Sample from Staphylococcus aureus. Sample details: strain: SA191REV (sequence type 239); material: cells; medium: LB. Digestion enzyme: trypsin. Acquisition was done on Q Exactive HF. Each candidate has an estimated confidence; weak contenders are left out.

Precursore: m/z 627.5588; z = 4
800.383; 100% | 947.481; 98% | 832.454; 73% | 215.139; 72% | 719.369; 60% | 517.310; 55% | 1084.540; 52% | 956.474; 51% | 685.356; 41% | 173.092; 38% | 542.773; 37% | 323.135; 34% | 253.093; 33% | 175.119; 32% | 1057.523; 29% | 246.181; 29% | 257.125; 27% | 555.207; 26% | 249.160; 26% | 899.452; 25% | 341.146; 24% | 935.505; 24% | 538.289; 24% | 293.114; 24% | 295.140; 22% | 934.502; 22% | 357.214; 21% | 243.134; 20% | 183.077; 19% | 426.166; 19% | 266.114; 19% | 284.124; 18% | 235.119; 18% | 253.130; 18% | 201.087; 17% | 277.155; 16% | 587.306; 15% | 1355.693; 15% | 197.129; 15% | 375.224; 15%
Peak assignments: 175.119 y1; 517.310 y4; 719.369 y6; 832.454 y7; 947.481 y8; 1084.540 y9; 542.773 y9 2+; 1355.693 y12; 243.134 b2; 215.139 a2
Possible sequences:
1. LENSNGEHTAVATVHDISDTIQR (highly likely)
PTMs: none; Backbone bonds with an ion: 8 of 22; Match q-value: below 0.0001; Protein match: ATP-dependent Clp protease ATP-binding subunit ClpL (clpL, Q99R88); Protein positions: 372-394; Observed mass: 2506.206 Da; Order not shown by the fragments: L1-E2, N3-V11, A12-V14, S18-D19, T20-Q22